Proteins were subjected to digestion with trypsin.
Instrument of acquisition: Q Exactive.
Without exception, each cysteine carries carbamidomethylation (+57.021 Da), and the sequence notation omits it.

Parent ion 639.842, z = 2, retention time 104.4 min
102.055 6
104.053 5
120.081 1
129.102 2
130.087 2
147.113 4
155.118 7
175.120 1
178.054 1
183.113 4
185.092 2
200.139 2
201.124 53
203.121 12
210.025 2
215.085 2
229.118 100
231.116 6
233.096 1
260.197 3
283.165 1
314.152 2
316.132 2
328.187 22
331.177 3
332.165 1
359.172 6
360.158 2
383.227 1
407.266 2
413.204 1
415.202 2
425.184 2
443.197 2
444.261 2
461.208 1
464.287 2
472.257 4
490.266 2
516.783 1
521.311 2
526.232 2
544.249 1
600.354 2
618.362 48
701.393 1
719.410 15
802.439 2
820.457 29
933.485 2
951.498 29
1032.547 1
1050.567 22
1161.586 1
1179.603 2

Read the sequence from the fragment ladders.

A precursor at m/z 639.842 with charge 2+ means a neutral mass of 1277.669 Da.

Here is the y series, read from the C-terminus and starting from water plus a proton (19.018):
y1 147.113: +128.095 = K
y2 260.197: +113.084 = L/I
y3 407.266: +147.069 = F
y4 464.287: +57.021 = G
y5 521.311: +57.024 = G
y6 618.362: +97.051 = P
y7 719.410: +101.048 = T
y8 820.457: +101.047 = T
y9 951.498: +131.041 = M
y10 1050.567: +99.069 = V
y11 1179.603: +129.036 = E
Remainder from the last y ion to MH+: 99.07 = V

b series from the N-terminal end, starting value H+ (1.007):
b2 229.118: +228.111 = a gap, perhaps D + L/I, or E + V, or M + P
b3 328.187: +99.069 = V

Peptide matched to the spectrum: VEVMTTPGGFLK, computed mass 1277.669 Da. Caveat: nothing in these steps tells L from I.

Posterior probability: 0.99
Labelled peaks: 147.113 y1; 260.197 y2; 407.266 y3; 464.287 y4; 521.311 y5; 618.362 y6; 719.410 y7; 820.457 y8; 951.498 y9; 1050.567 y10; 1179.603 y11; 229.118 b2; 328.187 b3; 129.102 y1-H2O; 130.087 y1-NH3; 701.393 y7-H2O; 802.439 y8-H2O; 933.485 y9-H2O; 1032.547 y10-H2O; 516.783 y10-H2O^2+; 201.124 a2; 203.121 internal-VM-CO; 215.085 internal-MT-H2O; 231.116 internal-VM; 233.096 internal-MT; 314.152 internal-VMT-H2O; 332.165 internal-VMT; 359.172 internal-PGGF; 360.158 internal-EVM; 461.208 internal-EVMT; 472.257 internal-PGGFL; 102.055 imm(E); 104.053 imm(M); 120.081 imm(F)